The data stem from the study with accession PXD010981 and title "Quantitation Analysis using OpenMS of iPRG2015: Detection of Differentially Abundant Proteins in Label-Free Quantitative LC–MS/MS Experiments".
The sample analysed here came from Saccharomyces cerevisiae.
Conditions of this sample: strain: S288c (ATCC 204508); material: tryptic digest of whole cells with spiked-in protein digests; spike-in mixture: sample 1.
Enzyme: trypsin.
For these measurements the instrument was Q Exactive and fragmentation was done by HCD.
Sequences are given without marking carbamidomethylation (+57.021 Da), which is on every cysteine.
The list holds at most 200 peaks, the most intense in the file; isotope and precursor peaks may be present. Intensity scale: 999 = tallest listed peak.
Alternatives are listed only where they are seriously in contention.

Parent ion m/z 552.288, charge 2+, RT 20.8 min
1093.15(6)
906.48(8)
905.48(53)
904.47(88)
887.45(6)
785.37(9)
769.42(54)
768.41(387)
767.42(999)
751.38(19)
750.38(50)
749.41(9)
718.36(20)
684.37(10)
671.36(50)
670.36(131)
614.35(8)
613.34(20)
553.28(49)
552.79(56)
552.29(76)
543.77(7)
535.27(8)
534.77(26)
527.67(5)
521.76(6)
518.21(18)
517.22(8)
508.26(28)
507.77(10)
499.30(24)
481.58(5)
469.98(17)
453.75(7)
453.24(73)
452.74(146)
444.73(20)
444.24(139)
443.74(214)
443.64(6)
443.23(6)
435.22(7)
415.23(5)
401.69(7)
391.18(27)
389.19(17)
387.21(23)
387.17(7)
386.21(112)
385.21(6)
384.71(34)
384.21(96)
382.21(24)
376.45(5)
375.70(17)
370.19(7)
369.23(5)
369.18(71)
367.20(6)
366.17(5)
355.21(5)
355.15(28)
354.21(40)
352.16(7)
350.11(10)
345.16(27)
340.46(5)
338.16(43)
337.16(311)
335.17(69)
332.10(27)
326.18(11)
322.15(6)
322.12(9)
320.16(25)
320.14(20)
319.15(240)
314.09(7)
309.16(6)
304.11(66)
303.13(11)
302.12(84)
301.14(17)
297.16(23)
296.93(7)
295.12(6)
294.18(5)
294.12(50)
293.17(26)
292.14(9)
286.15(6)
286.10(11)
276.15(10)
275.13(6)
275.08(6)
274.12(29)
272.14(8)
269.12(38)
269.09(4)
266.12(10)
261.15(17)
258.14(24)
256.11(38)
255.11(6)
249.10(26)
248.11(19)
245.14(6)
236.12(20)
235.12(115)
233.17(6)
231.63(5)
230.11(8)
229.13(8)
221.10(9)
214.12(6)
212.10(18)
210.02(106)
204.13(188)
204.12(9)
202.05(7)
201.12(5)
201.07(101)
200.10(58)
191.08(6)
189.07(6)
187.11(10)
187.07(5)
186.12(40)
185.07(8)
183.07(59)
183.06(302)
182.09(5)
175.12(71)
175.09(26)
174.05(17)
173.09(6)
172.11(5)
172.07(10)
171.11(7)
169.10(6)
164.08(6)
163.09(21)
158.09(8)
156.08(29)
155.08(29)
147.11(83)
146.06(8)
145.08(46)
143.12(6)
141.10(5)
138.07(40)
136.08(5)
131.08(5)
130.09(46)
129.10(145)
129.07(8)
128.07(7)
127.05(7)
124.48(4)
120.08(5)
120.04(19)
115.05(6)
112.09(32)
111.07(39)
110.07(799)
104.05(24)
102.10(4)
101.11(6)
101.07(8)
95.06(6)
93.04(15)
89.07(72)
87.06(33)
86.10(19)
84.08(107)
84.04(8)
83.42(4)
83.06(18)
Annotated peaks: 175.12 is y1 +R | 386.21 is y3 +PN | 499.30 is y4 +I | 613.34 is y5 +N | 670.36 is y6 +G | 767.42 is y7 +P | 384.21 is y7²⁺ | 904.47 is y8 +H | 452.74 is y8²⁺ | 200.10 is b2 +AQ | 337.16 is b3 +H | 718.36 is b7 | 158.09 is y1-NH3 | 272.14 is y2-NH3 | 369.18 is y3-NH3 | 750.38 is y7-NH3 | 375.70 is y7-NH3²⁺ | 887.45 is y8-NH3 | 508.26 is y9-NH3²⁺ | 182.09 is b2-H2O | 183.07 is b2-NH3 | 319.15 is b3-H2O | 320.14 is b3-NH3 | 172.11 is a2 | 309.16 is a3 | 543.77 is parent-NH3²⁺ | 155.08 is internal PG | 172.07 is internal GN | 212.10 is internal PN | 235.12 is internal HP | 266.12 is internal QH | 269.12 is internal PGN | 292.14 is internal HPG | 84.04 is Imm-Q-NH3 | 86.10 is Imm-L/I | 87.06 is Imm-N | 101.07 is Imm-Q | 110.07 is Imm-H | 112.09 is Imm-R-NH3 | 111.07 is Imm-H 13C | 236.12 is internal HP 13C | 338.16 is b3 13C | 370.19 is y3-NH3 13C | 384.71 is y7²⁺ 13C | 385.21 is y7²⁺ 13C2 | 387.21 is y3 13C | 453.24 is y8²⁺ 13C | 453.75 is y8²⁺ 13C2 | 671.36 is y6 13C | 751.38 is y7-NH3 13C | 905.48 is y8 13C | 906.48 is y8 13C2
First choice: AQHPGNIPNR
Confidence in the match: 99%
Elemental formula: C46H74N18O14 | Bond coverage: 7 of 9 | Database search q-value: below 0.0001 | Protein: NADPH dehydrogenase 2 (OYE2, Q03558) | Residues: 42-51 | Organism: Saccharomyces cerevisiae | Neutral mass: 1102.561 Da | Order not fixed by the main ion series: A1-Q2, P8-N9